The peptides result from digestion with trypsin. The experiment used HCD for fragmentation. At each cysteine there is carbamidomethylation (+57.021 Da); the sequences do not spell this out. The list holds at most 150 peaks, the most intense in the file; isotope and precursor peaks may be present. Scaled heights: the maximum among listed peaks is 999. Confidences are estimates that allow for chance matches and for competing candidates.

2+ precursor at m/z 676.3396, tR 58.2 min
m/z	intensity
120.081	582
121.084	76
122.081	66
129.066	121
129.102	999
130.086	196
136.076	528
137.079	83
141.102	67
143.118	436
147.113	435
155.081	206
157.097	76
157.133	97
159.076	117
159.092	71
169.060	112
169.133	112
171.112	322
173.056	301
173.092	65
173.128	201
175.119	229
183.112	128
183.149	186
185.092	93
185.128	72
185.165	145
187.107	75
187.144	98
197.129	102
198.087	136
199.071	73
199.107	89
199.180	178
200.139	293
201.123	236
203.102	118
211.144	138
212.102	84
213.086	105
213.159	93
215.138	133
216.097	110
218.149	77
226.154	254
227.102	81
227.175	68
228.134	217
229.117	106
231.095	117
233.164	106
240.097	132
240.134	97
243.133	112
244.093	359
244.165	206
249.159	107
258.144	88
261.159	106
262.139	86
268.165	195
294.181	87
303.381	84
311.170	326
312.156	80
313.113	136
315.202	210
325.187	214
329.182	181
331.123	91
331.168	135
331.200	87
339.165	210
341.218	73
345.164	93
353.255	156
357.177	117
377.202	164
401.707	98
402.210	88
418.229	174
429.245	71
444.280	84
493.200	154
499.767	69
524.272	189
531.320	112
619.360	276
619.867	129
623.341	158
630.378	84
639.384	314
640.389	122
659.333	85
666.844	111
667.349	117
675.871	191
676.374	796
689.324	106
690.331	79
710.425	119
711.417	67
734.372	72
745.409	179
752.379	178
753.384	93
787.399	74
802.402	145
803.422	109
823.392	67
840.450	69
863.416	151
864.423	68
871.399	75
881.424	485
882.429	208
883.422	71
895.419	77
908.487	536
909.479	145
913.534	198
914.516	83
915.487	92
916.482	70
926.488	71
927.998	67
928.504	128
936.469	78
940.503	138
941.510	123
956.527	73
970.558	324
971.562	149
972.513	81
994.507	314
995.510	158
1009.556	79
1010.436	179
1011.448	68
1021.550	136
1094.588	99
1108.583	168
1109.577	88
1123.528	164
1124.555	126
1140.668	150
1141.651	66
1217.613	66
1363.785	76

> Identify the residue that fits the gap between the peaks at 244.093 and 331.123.
A residue mass of 87.032, that of serine (S), matches the observed gap of 87.030.

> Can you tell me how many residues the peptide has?
Its length is 13 residues.

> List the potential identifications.
DGASLYDVLGVDK (99%)

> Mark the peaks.
y1-H2O at 129.102, Imm-Y at 136.076, y1 at 147.113, b3 at 244.093, b2 at 173.056, y1-NH3 at 130.086, int(GASL) at 329.182, y7 at 745.409, y4 at 418.229, y10 at 1108.583, b4-H2O at 313.113, y9 at 1021.550, y5 at 531.320, a3 at 216.097, b4 at 331.123, y2 at 262.139, y6 at 630.378, Imm-Y isotope at 137.079

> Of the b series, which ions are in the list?
b2, b3 and b4.

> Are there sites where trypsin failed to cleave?
The peptide contains none.

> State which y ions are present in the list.
y1, y2, y4, y5, y6, y7, y9 and y10.